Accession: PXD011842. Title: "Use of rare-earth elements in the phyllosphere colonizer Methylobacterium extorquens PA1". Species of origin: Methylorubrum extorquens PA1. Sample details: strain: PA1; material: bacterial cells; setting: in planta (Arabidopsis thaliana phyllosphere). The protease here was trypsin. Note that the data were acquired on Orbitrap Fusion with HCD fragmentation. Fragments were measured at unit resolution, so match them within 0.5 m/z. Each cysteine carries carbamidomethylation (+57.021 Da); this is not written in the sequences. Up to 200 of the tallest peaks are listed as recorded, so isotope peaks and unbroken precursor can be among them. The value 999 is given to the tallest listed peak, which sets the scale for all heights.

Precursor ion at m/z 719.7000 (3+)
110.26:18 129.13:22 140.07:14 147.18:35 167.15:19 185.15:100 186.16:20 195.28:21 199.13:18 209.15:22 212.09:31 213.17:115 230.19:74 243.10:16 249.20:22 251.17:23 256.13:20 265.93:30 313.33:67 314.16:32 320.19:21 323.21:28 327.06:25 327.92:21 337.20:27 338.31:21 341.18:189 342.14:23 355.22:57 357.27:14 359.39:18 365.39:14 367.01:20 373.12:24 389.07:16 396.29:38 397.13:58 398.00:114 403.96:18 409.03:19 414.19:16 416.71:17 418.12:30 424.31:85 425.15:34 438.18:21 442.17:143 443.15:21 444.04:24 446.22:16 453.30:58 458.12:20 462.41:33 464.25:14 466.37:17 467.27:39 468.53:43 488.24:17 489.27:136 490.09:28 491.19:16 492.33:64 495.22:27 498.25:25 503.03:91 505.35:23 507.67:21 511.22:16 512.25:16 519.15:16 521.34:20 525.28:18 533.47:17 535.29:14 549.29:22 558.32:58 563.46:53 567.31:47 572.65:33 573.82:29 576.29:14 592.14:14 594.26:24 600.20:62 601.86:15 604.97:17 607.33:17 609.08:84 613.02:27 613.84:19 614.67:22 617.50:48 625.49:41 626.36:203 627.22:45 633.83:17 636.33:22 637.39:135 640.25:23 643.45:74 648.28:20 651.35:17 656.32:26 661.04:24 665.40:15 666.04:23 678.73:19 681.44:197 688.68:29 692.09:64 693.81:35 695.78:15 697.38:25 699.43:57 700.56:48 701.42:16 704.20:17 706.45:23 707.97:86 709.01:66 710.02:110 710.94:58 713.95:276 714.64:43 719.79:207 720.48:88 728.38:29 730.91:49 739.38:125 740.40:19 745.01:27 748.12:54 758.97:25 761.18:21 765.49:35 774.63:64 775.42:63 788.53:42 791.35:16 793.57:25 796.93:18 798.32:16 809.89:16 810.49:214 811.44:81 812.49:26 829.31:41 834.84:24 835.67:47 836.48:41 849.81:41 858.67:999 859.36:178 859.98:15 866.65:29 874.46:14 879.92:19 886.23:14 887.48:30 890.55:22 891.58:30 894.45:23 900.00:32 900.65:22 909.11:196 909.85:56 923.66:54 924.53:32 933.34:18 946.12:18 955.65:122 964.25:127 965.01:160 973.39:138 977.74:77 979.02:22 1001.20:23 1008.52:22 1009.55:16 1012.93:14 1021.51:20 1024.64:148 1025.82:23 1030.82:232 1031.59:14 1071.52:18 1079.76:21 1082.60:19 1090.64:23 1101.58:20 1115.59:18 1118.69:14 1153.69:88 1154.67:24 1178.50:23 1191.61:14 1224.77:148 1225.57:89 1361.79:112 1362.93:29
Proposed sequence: PDQTPASVHAETLALHAGWR - 99%
Modified residues: none
Monoisotopic mass: 2156.0763 Da
Precursor mass error: +0.9 ppm
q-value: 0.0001
From protein: O-acetylhomoserine/O-acetylserine sulfhydrylase (Mchl_3654, B7KWB7)
Neutral mass: 2156.078 Da
Order taken from the database: P5-S7, A17-R20
Labelled peaks:
- 185.15: a2
- 213.17: b2
- 323.21: b3-18
- 341.18: b3
- 424.31: b4-18
- 425.15: b4-18 M+1
- 442.17: b4
- 443.15: b4 M+1
- 489.27: y4
- 490.09: y4 M+1
- 503.03: b10(2+)
- 626.36: y5
- 627.22: y5 M+1
- 681.44: y12(2+)
- 697.38: b7
- 710.02: b14(2+)
- 713.95: p-18(3+)
- 730.91: y13(2+)
- 739.38: y6
- 740.40: y6 M+1
- 810.49: y7
- 811.44: y7 M+1
- 858.67: y16(2+)
- 909.11: y17(2+)
- 923.66: y8
- 924.53: y8 M+1
- 964.25: y18-18(2+)
- 973.39: y18(2+)
- 1024.64: y9
- 1025.82: y9 M+1
- 1030.82: y19(2+)
- 1153.69: y10
- 1154.67: y10 M+1
- 1224.77: y11
- 1225.57: y11 M+1
- 1361.79: y12
- 1362.93: y12 M+1